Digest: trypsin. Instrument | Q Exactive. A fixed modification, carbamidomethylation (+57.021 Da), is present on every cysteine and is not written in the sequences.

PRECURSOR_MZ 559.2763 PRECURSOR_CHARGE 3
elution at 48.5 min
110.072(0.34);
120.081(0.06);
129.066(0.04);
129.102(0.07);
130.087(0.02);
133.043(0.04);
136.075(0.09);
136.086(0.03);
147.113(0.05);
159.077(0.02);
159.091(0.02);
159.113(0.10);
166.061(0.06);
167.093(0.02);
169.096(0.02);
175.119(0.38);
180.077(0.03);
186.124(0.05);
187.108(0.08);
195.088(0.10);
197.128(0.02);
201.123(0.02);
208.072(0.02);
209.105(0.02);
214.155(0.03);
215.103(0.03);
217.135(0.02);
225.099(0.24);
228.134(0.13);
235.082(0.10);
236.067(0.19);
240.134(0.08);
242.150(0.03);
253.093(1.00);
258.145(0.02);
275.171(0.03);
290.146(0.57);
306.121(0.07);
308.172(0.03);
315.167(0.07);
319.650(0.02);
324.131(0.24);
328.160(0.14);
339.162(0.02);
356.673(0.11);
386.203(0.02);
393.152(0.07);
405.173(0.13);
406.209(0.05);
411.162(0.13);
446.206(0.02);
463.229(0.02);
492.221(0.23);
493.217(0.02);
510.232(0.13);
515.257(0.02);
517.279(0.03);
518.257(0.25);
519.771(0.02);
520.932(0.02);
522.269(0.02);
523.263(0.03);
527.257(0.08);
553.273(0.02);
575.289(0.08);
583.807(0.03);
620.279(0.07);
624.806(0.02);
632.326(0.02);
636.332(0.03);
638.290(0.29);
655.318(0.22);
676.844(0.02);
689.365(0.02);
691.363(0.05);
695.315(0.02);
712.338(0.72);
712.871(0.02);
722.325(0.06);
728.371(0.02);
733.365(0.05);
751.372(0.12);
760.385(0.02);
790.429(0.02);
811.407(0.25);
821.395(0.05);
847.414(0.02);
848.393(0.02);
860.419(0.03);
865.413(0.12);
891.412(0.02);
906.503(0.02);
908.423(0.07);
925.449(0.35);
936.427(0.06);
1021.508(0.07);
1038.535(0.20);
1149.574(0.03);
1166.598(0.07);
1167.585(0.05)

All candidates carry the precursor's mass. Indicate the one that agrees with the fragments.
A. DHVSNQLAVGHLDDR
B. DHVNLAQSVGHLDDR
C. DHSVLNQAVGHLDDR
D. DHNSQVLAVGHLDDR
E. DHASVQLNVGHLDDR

E, DHASVQLNVGHLDDR. For the b and y ions, the match counts are 14 for A, 14 for B, 14 for C, 14 for D and 26 for E.

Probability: 99%
Ion assignments: 253.093 is b2, 712.338 is y6, 290.146 is y2, 175.119 is y1, 925.449 is y8, 110.072 is imm. H, 638.290 is b6, 811.407 is y7, 518.257 is y4, 225.099 is a2, 324.131 is b3, 492.221 is b5-H2O, 655.318 is y5, 1038.535 is y9, 328.160 is y5^2, 510.232 is b5, 228.134 is internal VQ, 405.173 is y3, 411.162 is b4, 751.372 is b7, 865.413 is b8, 356.673 is y6^2, 195.088 is internal GH, 159.113 is internal SV-CO, 235.082 is b2-H2O, 187.108 is internal SV, 575.289 is y10-NH3^2, 240.134 is internal ASV-H2O, 306.121 is b3-H2O, 315.167 is internal SVQ, 1021.508 is b10, 908.423 is y8-NH3, 393.152 is b4-H2O, 1166.598 is y10, 620.279 is b6-H2O, 733.365 is b7-H2O, 406.209 is y7^2, 1149.574 is y10-NH3, 214.155 is internal QL-CO, 636.332 is b12^2, 242.150 is internal QL, 308.172 is internal GHL, 847.414 is b8-H2O, 258.145 is internal ASV, 386.203 is internal ASVQ, 520.932 is y14^3, 319.650 is b6^2, 167.093 is internal GH-CO, 209.105 is internal HA, 519.771 is y9^2, 676.844 is y12^2, 848.393 is b8-NH3, 159.077 is internal AS, 553.273 is p-H2O^3, 695.315 is y6-NH3, 463.229 is y8^2, 169.096 is internal SV-H2O